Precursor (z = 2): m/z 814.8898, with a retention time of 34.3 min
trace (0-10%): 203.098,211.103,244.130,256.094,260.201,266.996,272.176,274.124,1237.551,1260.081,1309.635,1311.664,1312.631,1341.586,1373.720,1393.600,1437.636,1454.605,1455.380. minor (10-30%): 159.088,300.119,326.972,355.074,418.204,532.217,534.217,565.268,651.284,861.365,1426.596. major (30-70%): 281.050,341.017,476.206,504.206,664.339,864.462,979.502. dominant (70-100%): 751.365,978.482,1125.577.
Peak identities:
418.204 y3+ +NER
565.268 y4+ +F
664.339 y5+ +V
751.365 y6+ +S
864.462 y7+ +I
978.482 y8+ +N
1125.577 y9+ +F
1311.664 y10+ +W
504.206 b4+
651.284 b5+ +F
300.119 b3-H2O+
861.365 b7-NH3+
1437.636 b12-NH3+
Top hit: TTDWFNISVFNER - near certain
PTMs: none
Molecular formula: C74H105N19O23
Theoretical neutral mass: 1627.7631 Da
Error: +1.2 ppm
Intensity explained: 55%
Bonds covered: 8 of 12
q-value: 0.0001
Neutral mass: 1627.765 Da
Order not shown by the fragments: T1-D3, N11-R13

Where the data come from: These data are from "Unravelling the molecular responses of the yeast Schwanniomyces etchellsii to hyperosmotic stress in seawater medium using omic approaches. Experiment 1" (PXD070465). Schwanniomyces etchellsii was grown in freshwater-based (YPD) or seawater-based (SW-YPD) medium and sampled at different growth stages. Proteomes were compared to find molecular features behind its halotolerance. Sample conditions: organism: Schwanniomyces etchellsii; strain: CECT 11406; material: yeast cells. Protease: trypsin. MS/MS acquired on TripleTOF 6600+.